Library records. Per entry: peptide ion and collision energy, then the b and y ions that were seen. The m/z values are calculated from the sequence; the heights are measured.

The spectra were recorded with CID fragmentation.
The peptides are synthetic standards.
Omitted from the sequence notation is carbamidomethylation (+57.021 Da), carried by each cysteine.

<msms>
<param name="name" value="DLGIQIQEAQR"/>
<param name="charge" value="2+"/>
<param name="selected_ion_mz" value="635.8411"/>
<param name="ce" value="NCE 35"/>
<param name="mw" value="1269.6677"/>
<mz>1096.563 1042.564 985.543 968.505 897.468 872.458 768.425 744.400 640.366 631.316 578.328 527.282 521.786 503.257 493.275 436.733 399.224 374.215 372.704 303.178 286.140 229.118</mz>
<intensity>9 13 3 8 9 100 14 43 2 7 5 13 26 29 8 8 26 15 2 8 28 8</intensity>
<annotation>"b10" "y9" "y8" "b9" "b8" "y7" "b7" "y6" "b6" "y5" "y10++" "b5" "y9++" "y4" "y8++" "y7++" "b4" "y3" "y6++" "y2" "b3" "b2"</annotation>
</msms>

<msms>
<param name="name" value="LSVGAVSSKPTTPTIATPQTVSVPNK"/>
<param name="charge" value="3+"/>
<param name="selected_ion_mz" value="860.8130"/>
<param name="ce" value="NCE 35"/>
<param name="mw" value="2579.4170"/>
<mz>1611.895 1510.848 1452.806 1439.810 1326.726 1254.705 1225.679 1217.663 1190.658 1160.642 1141.621 1141.124 1128.626 1112.115 1077.094 1070.584 1062.581 1027.578 1019.065 984.044 969.536 940.528 919.007 876.481 872.484 854.978 829.478 827.954 806.451 755.927 744.425 726.906 720.409 701.383 663.867 643.377 627.856 614.351 613.343 571.314 544.309 535.796 527.319 485.272 457.277 428.250 358.208 272.658 261.156</mz>
<intensity>7 4 1 7 4 2 4 6 2 7 37 2 21 94 2 40 26 20 26 11 100 7 4 4 7 1 23 2 54 24 10 21 7 5 5 5 1 4 4 2 32 6 11 14 15 2 94 2 2</intensity>
<annotation>"b17" "b16" "y14" "b15" "b14" "y12" "b13" "b25++" "y24++" "b24++" "y11" "y23++" "b12" "b23++" "y21++" "y10" "b22++" "b11" "b21++" "y19++" "y9" "y18++" "b19++" "y17++" "y8" "b18++" "b9" "y16++" "b17++" "b16++" "y7" "y14++" "b15++" "b8" "b14++" "y6" "y12++" "b7" "b13++" "y11++" "y5" "y10++" "b6" "y9++" "y4" "b5" "y3" "y5++" "y2"</annotation>
</msms>

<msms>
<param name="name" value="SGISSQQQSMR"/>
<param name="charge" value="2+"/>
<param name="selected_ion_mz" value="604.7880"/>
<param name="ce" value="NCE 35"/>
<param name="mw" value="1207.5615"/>
<mz>1064.515 1034.457 951.431 903.417 864.399 816.385 777.367 688.326 649.309 561.272 560.267 532.761 521.250 476.219 432.703 432.209 393.191 389.187 345.177 306.159 258.145 175.119</mz>
<intensity>1 31 100 13 62 19 32 15 45 9 28 27 40 42 3 7 44 3 16 21 16 8</intensity>
<annotation>"y9" "b10" "y8" "b9" "y7" "b8" "y6" "b7" "y5" "y10++" "b6" "y9++" "y4" "y8++" "y7++" "b5" "y3" "y6++" "b4" "y2" "b3" "y1"</annotation>
</msms>

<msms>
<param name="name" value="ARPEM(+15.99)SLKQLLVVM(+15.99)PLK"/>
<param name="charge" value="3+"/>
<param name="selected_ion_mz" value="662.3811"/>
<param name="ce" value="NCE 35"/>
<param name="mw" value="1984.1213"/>
<mz>1057.546 1056.649 929.487 928.590 920.015 879.499 863.473 815.506 814.947 801.392 766.451 741.429 702.422 692.933 691.895 688.308 649.417 642.361 603.353 601.276 592.875 585.819 529.277 504.285 465.247 454.241 401.200 357.250 260.197 228.146</mz>
<intensity>22 35 78 43 22 26 22 100 35 65 17 22 65 17 26 9 9 57 48 17 13 48 48 17 4 13 4 22 4 9</intensity>
<annotation>"b9" "y9" "b8" "y8" "b16++" "y15++" "b15++" "y7" "b14++" "b7" "y13++" "b13++" "y6" "y12++" "b12++" "b6" "y11++" "b11++" "y5" "b5" "y10++" "b10++" "b9++" "y4" "b8++" "b4" "b7++" "y3" "y2" "b2"</annotation>
</msms>

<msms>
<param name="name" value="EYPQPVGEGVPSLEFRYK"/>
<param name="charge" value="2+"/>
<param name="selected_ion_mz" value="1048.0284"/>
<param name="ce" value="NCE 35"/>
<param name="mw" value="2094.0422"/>
<mz>1802.944 1577.832 1482.711 1480.779 1381.711 1324.690 1195.647 1138.625 1056.500 1039.557 983.507 974.976 957.431 942.504 901.975 900.410 893.444 855.472 853.449 789.420 742.388 714.346 691.359 613.346 466.277</mz>
<intensity>1 20 2 1 15 3 13 3 2 100 17 3 1 1 92 2 9 1 3 19 4 1 1 8 2</intensity>
<annotation>"y16" "y14" "b14" "y13" "y12" "y11" "y10" "y9" "b10" "y8" "y17++" "b17++" "b9" "y7" "y16++" "b8" "b16++" "y6" "y15++" "y14++" "y5" "b6" "y12++" "y4" "y3"</annotation>
</msms>

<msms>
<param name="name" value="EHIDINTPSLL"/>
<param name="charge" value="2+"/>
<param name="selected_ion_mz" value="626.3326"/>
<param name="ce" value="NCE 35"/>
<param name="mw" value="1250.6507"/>
<mz>1120.563 1007.479 985.556 920.447 872.472 823.394 757.445 722.347 644.361 608.304 560.785 530.318 504.243 495.220 460.727 429.271 380.193 332.218 245.186</mz>
<intensity>7 11 1 2 3 85 3 20 8 52 49 24 6 20 1 100 3 2 5</intensity>
<annotation>"b10" "b9" "y9" "b8" "y8" "b7" "y7" "b6" "y6" "b5" "b10++" "y5" "b9++" "b4" "b8++" "y4" "b3" "y3" "y2"</annotation>
</msms>

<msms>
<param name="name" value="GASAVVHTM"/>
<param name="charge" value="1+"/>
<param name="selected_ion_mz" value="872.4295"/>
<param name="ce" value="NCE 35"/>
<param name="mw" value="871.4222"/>
<mz>815.408 744.371 723.378 657.339 622.331 586.302 487.233 485.272 388.165 386.203</mz>
<intensity>1 8 100 5 90 8 15 9 41 7</intensity>
<annotation>"y8" "y7" "b8" "y6" "b7" "y5" "y4" "b6" "y3" "b5"</annotation>
</msms>

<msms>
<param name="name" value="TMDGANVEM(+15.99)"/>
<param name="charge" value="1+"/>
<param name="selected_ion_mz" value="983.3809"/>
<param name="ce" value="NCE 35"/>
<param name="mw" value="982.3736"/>
<mz>882.333 818.335 751.293 689.292 636.266 590.224 579.244 508.207 476.181 394.164 295.096</mz>
<intensity>2 58 39 100 21 15 7 19 3 6 6</intensity>
<annotation>"y8" "b8" "y7" "b7" "y6" "b6" "y5" "y4" "b5" "y3" "y2"</annotation>
</msms>

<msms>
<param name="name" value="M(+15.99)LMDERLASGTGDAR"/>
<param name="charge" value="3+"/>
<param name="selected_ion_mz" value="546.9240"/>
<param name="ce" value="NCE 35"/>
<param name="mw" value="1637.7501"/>
<mz>1063.491 976.459 905.422 847.427 792.338 746.365 734.343 732.827 697.308 689.823 663.306 639.794 636.237 624.302 611.284 576.274 566.789 560.760 532.249 519.252 507.194 502.268 488.733 453.215 424.217 418.204 396.673 392.167 361.183 332.156 288.640 261.127 260.130 246.156 175.119</mz>
<intensity>1 8 4 3 3 18 10 5 44 100 42 5 4 37 15 22 33 5 18 49 23 21 34 18 3 18 7 16 19 1 4 21 3 45 8</intensity>
<annotation>"b9" "b8" "b7" "y9" "b6" "y14++" "y8" "b14++" "b13++" "y13++" "y7" "b12++" "b5" "y12++" "b11++" "y6" "y11++" "b10++" "b9++" "y5" "b4" "y10++" "b8++" "b7++" "y9++" "y4" "b6++" "b3" "y3" "y7++" "y6++" "b2" "y5++" "y2" "y1"</annotation>
</msms>

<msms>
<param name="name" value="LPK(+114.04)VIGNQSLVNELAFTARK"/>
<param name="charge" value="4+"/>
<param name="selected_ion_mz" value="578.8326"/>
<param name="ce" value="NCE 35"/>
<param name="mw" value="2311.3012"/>
<mz>836.499 824.444 810.459 806.488 795.934 753.917 738.912 733.746 722.456 701.395 693.404 674.883 665.434 632.375 631.367 622.367 587.660 552.350 549.965 530.958 526.298 525.291 492.944 482.782 475.299 468.269 453.282 450.258 421.247 418.753 403.748 374.251 347.206 333.221</mz>
<intensity>4 3 2 2 3 3 10 12 9 8 5 100 8 23 31 4 2 8 8 7 10 12 5 14 9 4 2 1 1 3 1 1 1 2</intensity>
<annotation>"b7" "y15++" "b14++" "y7" "y14++" "b13++" "y13++" "y19+++" "b6" "y18+++" "y6" "y12++" "b5" "b11++" "y11++" "y5" "y16+++" "b4" "y15+++" "y14+++" "b9++" "y9++" "y13+++" "b8++" "y4" "y8++" "b3" "y12+++" "y11+++" "b7++" "y7++" "y3" "y6++" "b5++"</annotation>
</msms>

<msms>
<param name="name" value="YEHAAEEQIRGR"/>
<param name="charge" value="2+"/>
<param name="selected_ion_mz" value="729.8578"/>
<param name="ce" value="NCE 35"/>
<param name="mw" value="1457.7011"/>
<mz>1284.597 1227.575 1166.603 1071.474 1029.544 958.390 887.469 830.332 758.427 701.289 648.326 642.802 629.384 614.291 583.805 572.246 536.241 515.275 501.209 479.699 444.238 430.172 388.242 293.113 232.140</mz>
<intensity>4 4 1 2 5 11 4 11 16 25 13 5 16 4 100 13 2 3 9 3 1 13 1 2 5</intensity>
<annotation>"b11" "b10" "y10" "b9" "y9" "b8" "y7" "b7" "y6" "b6" "y11++" "b11++" "y5" "b10++" "y10++" "b5" "b9++" "y9++" "b4" "b8++" "y7++" "b3" "y3" "b2" "y2"</annotation>
</msms>

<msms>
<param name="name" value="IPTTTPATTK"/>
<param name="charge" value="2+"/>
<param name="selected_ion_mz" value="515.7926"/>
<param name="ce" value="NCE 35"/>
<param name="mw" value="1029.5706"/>
<mz>917.494 820.441 719.393 618.346 459.251 413.239 410.724 312.192 211.144</mz>
<intensity>5 26 6 6 100 2 3 4 11</intensity>
<annotation>"y9" "y8" "y7" "y6" "y9++" "b4" "y8++" "b3" "b2"</annotation>
</msms>

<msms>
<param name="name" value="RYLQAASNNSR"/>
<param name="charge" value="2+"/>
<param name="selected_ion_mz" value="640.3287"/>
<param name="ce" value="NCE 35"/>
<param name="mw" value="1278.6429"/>
<mz>1123.549 1105.538 1018.506 960.486 904.464 847.402 790.421 719.343 703.389 648.306 632.352 577.269 562.278 561.314 553.273 480.746 433.256 262.151</mz>
<intensity>13 5 5 7 5 4 4 5 10 3 100 2 2 7 2 1 2 2</intensity>
<annotation>"y10" "b10" "b9" "y9" "b8" "y8" "b7" "y7" "b6" "y6" "b5" "y5" "y10++" "b4" "b10++" "y9++" "b3" "y2"</annotation>
</msms>